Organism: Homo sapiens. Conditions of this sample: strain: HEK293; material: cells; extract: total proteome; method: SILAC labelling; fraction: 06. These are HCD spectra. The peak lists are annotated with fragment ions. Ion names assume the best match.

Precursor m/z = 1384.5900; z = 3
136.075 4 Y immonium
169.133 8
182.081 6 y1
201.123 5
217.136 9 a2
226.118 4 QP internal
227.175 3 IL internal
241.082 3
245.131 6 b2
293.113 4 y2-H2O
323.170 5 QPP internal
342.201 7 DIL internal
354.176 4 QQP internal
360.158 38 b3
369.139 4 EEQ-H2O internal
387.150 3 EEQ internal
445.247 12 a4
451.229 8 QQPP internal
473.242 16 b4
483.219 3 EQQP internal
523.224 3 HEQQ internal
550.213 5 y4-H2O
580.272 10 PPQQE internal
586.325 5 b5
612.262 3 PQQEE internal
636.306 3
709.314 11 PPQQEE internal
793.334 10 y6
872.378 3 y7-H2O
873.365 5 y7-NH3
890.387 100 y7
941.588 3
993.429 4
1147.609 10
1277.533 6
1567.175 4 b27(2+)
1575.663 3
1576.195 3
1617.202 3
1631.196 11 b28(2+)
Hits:
1. LMDILYASEEHEGHTEEPEAEEQAHEQQPPQQEEY at M+1 (prob. 0.55)
Precursor neutral mass: 4150.748 Da (M+1 peak)